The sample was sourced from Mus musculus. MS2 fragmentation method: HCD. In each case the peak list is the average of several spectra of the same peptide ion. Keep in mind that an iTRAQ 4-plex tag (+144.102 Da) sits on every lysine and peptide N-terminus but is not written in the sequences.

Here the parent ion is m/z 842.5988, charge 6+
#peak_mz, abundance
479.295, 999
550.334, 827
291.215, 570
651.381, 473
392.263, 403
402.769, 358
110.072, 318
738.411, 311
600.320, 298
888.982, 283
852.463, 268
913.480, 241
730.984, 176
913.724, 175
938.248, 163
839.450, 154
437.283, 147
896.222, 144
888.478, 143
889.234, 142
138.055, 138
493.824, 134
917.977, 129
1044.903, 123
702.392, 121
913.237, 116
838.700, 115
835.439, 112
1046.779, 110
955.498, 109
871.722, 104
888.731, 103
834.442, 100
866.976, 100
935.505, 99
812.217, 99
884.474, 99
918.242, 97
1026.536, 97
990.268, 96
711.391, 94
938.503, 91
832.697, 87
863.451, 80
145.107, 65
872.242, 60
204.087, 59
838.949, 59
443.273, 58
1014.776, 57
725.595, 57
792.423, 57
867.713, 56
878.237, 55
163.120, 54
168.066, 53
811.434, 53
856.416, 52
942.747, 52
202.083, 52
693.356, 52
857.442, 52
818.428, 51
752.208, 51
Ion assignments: y(1) (291.215), y(2) (392.263), y(3) (479.295), y(4) (550.334), y(5) (651.381), y(6) (738.411), y(7) (852.463), b(3)++ (402.769), y(7)-H2O (834.442), b(4)-H3PO4++ (437.283), b(5)-H3PO4++ (493.824), internal NS (202.083), H immonium (110.072), tag ion (145.107)
Sequences that fit: {"KKDS[Phospho]LNGSSGPVTTARPALSATPNHVEHTLSVSSDSGNSTASTK": 0.65}